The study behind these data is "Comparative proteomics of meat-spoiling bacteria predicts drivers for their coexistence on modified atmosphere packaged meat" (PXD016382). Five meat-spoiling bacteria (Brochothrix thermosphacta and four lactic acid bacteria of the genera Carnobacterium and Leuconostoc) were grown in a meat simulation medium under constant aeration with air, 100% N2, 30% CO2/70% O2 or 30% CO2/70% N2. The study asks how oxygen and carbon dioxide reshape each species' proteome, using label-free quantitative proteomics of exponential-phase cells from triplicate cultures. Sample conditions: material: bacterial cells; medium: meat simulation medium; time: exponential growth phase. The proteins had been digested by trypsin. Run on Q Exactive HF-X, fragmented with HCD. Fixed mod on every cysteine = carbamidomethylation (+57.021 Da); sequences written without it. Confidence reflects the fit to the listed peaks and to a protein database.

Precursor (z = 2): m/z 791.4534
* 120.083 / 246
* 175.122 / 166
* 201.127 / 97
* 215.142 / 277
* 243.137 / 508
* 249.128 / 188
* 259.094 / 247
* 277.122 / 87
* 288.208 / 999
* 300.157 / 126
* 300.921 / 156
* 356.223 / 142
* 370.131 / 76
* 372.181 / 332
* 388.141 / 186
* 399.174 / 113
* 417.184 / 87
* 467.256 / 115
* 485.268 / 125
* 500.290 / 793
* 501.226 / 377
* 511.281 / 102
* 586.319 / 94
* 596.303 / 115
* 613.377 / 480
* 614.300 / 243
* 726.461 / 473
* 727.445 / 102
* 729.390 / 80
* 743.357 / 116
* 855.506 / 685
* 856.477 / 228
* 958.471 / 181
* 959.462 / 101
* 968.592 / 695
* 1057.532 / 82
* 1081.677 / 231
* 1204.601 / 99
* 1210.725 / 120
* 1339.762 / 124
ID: IEEELLELLPDIR
Match confidence: 99%
Modified residues: none; Formula: C71H120N16O24; Precursor error: +16.5 ppm; Source protein: Replication restart protein PriA (priA, A0A1D2LDI7)
Fragment ions: y1 = 175.122 | a2 = 215.142 | b2 = 243.137 | int(EE) = 259.094 | y2 = 288.208 | int(ELL) = 356.223 | int(EEE-H2O) = 370.131 | b3 = 372.181 | int(EEE) = 388.141 | int(EELL) = 485.268 | y4 = 500.290 | b4 = 501.226 | b5-H2O = 596.303 | y5 = 613.377 | y6 = 726.461 | y7 = 855.506 | y8 = 968.592 | y9 = 1081.677 | y10 = 1210.725 | y11 = 1339.762